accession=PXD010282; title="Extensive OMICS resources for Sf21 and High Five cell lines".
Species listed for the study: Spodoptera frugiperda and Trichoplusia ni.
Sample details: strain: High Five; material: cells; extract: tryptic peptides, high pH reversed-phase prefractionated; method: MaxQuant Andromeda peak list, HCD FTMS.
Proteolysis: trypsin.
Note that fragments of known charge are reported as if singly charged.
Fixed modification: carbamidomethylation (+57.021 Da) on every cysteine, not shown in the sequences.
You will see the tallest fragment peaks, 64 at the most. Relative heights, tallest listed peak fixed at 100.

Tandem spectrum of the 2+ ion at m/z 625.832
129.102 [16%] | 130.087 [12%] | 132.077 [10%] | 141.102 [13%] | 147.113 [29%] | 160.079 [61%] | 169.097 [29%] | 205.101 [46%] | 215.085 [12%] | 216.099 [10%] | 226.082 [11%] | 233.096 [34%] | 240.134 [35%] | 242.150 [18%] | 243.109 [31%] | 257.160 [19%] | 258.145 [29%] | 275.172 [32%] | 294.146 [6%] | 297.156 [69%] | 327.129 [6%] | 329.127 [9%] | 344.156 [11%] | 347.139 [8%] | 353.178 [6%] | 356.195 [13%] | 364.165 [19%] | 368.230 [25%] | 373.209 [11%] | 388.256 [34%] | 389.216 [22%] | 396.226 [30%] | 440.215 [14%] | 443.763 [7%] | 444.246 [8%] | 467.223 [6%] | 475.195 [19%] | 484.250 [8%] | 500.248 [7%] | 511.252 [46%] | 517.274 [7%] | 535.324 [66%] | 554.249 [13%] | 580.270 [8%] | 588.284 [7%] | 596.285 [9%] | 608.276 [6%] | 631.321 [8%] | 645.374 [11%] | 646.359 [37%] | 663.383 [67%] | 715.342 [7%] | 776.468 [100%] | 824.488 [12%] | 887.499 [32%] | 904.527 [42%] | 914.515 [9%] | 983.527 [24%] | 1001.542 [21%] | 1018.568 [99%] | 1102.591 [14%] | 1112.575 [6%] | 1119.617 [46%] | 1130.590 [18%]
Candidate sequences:
* MTNQLQFLQK	0.99
Modified residues: none
Share of listed intensity explained: 63%
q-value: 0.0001
Order not shown by the fragments: none
Fragment assignments: 129.102 -> y1-H2O | 130.087 -> y1-NH3 | 147.113 -> y1 | 205.101 -> a2 | 215.085 -> b2-H2O | 216.099 -> internal-TN | 233.096 -> b2 | 242.150 -> internal-QL | 243.109 -> internal-NQ | 257.160 -> y2-H2O | 258.145 -> y2-NH3 | 275.172 -> y2 | 329.127 -> b3-H2O | 344.156 -> internal-TNQ | 347.139 -> b3 | 356.195 -> internal-NQL | 388.256 -> y3 | 389.216 -> internal-LQF | 475.195 -> b4 | 484.250 -> internal-NQLQ | 517.274 -> internal-QLQF | 535.324 -> y4 | 588.284 -> b5 | 646.359 -> y5-NH3 | 663.383 -> y5 | 776.468 -> y6 | 887.499 -> y7-NH3 | 904.527 -> y7 | 1001.542 -> y8-NH3 | 1018.568 -> y8 | 1102.591 -> y9-NH3 | 1119.617 -> y9